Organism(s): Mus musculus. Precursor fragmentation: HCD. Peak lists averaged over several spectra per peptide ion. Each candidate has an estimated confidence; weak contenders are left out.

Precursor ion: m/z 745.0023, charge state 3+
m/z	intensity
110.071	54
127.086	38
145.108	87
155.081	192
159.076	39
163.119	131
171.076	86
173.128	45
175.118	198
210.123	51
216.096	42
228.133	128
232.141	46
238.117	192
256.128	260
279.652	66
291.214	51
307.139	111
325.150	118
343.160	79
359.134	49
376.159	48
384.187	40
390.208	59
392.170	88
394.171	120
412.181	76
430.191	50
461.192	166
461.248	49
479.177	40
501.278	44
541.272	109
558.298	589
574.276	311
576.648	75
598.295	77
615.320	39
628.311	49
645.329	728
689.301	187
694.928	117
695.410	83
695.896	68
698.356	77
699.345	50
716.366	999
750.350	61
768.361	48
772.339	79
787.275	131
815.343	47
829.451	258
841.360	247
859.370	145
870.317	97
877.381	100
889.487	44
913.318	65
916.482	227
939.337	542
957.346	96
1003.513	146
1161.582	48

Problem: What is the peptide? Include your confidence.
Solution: [+144.1021]-SC[+57.0215]S[+79.9663]IDTSPGTSSLASPASQR
Assignment confidence: 0.98

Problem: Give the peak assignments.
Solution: {"175.118": "y_1", "390.208": "y_3", "461.248": "y_4", "558.298": "y_5", "279.652": "y_5²⁺", "645.329": "y_6", "716.366": "y_7", "829.451": "y_8", "916.482": "y_9", "1003.513": "y_10", "1161.582": "y_12", "232.141": "b_1", "392.170": "b_2", "787.275": "b_5", "541.272": "y_5-NH3", "698.356": "y_7-H2O", "699.345": "y_7-NH3", "461.192": "b_3-H3PO4", "574.276": "b_4-H3PO4", "689.301": "b_5-H3PO4", "870.317": "b_6-H2O", "877.381": "b_7-H3PO4", "957.346": "b_7-H2O", "127.086": "PG-CO internal", "155.081": "PG internal", "159.076": "GT internal", "216.096": "SQ internal", "238.117": "PGT-H2O internal", "256.128": "PGT internal", "343.160": "TSPG internal", "384.187": "PASQ internal", "430.191": "PGTSS internal", "145.108": "cleaved tag"}

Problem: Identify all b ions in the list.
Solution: b1, b2 and b5.

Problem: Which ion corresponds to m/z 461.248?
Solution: m/z 461.248: y_4, the last 4 residues (ASQR), charge 1+.